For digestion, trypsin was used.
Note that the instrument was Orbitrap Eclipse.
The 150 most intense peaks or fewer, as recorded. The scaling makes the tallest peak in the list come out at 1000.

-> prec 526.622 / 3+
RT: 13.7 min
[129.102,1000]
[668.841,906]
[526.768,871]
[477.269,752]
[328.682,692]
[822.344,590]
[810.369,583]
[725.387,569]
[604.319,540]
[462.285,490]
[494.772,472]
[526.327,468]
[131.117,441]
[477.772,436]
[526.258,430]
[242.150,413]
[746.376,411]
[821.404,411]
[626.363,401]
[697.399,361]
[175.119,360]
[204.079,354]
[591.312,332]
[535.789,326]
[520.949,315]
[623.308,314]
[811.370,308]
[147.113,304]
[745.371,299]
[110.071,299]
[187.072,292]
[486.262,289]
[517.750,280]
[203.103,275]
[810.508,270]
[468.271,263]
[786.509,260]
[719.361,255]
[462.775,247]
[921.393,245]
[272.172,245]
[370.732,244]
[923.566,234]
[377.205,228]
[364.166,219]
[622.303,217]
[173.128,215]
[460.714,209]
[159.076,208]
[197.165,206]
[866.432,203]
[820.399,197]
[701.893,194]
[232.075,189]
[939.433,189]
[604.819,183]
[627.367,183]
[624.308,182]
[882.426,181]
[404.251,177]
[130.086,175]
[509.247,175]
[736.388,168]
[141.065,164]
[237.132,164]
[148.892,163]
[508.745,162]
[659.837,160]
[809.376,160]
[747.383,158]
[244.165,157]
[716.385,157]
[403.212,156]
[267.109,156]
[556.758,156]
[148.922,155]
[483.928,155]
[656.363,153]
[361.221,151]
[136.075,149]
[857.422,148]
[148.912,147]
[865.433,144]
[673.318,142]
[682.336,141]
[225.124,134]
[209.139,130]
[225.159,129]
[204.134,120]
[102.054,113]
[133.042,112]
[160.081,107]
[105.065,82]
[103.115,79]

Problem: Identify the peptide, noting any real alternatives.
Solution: KIEHVTVDGGNRPR, firm, 99%

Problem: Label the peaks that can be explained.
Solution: [(102.05, "E immonium"), (110.07, "H immonium"), (175.12, "y1"), (225.16, "b2-NH3"), (272.17, "y2"), (328.68, "y6++"), (403.21, "y11+++"), (483.93, "y13+++"), (486.26, "y9++"), (520.95, "prec-NH3+++"), (535.79, "y10++"), (604.32, "y11++"), (604.82, "y11++ isotope"), (656.36, "y6"), (659.84, "y12-H2O++"), (668.84, "y12++"), (716.39, "y13-H2O++"), (725.39, "y13++")]